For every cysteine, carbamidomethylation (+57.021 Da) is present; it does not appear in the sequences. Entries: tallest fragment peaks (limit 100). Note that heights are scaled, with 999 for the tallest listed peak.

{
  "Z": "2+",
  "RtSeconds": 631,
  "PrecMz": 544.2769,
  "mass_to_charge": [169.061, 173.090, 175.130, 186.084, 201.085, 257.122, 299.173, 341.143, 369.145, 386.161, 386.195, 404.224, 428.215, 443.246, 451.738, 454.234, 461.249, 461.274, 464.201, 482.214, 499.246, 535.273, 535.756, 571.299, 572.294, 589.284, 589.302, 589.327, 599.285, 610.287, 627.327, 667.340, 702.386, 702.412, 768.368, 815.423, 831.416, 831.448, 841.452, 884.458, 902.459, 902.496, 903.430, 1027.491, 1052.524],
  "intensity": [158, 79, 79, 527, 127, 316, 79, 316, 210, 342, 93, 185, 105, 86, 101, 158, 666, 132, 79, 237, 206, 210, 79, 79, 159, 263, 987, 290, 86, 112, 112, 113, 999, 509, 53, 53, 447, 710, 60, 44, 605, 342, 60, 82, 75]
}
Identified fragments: 404.224: y3 +TQR, 461.249: y4 +G, 589.302: y5 +Q, 702.386: y6 +I, 831.416: y7 +E, 902.459: y8 +A, 451.738: y8²⁺, 186.084: b2 +AN, 257.122: b3 +A, 386.161: b4 +E, 499.246: b5 +I, 627.327: b6 +Q, 443.246: y4-H2O, 571.299: y5-H2O, 572.294: y5-NH3, 884.458: y8-H2O, 169.061: b2-NH3, 369.145: b4-NH3, 482.214: b5-NH3, 610.287: b6-NH3, 768.368: b8-NH3, 535.273: parent-H2O²⁺, 535.756: parent-NH3²⁺, 173.090: internal AE-CO, 201.085: internal AE, 299.173: internal IQG, 428.215: internal NAEI
Assignment: ANAEIQGTQR - confident, 99%
Modified residues: none
Theoretical neutral mass: 1086.5418 Da
Precursor mass error: -2.3 ppm
Bond coverage: 6 of 9
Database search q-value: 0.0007
Protein: SH3 domain-containing protein (T265_11579, A0A074Z918)
Protein positions: 306-315
Residues the ladder does not order: A1-N2, T8-R10

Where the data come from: Taxon: Opisthorchis viverrini. Recorded for this sample: material: 120k extracellular vesicles from adult worm excretory/secretory products; medium: RPMI 1640 with 1% glucose; extract: intravesicular cargo proteins (sonication release); fraction: gel slice 2. The proteins had been digested by trypsin. Run on TripleTOF 6600.